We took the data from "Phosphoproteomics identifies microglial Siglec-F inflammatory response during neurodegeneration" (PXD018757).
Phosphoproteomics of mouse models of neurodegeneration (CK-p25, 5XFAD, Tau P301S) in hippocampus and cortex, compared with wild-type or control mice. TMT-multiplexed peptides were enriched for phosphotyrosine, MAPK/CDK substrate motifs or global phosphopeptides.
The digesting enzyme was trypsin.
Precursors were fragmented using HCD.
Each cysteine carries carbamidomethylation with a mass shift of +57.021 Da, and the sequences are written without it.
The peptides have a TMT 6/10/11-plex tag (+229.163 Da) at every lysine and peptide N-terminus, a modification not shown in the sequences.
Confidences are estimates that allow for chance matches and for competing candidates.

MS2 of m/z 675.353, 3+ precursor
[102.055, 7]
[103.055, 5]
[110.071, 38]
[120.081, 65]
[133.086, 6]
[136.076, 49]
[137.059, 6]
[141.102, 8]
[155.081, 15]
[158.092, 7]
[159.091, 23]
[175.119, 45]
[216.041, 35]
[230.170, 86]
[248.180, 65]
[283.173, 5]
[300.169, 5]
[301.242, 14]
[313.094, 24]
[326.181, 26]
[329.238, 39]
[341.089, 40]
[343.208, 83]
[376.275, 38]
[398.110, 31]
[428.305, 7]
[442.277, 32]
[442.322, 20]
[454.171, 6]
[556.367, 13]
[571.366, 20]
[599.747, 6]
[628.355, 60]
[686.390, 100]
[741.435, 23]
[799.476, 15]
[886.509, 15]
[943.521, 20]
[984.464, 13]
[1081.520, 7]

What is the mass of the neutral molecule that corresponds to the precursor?
The value is 2023.037 Da, the product of (m/z − 1.00728) and 3.

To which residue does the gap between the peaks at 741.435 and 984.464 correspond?
The two peaks differ by 243.029; this matches tyrosine (Y) with phosphorylation, residue mass 243.030.

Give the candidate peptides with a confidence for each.
VIEDLSGPY[Phospho]IWVPAR, probability 0.99

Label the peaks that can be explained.
b4 (686.39); cleaved tag (230.17); y3 (343.21); y5 (628.36); imm(Y) (136.08); y1 (175.12); int PY[Phospho] (341.09); b1 (329.24); imm(Y(ph)) (216.04); y4 (442.28); int GPY[Phospho] (398.11); y3-NH3 (326.18); int PY[Phospho]-CO (313.09); imm(W) (159.09); y6 (741.44); b7 (943.52); b2 (442.32); b3 (571.37); b5 (799.48); int GP (155.08); b6 (886.51); a1 (301.24); y7 (984.46); imm(E) (102.06); y8 (1081.52); y1-NH3 (158.09); int PY[Phospho]I (454.17); int IW (300.17)

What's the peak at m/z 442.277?
Ion: y4. m/z: 442.277. Corresponds to the last 4 residues (VPAR), charge 1+.

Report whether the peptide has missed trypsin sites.
No, none.

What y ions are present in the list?
y1, y3, y4, y5, y6, y7 and y8.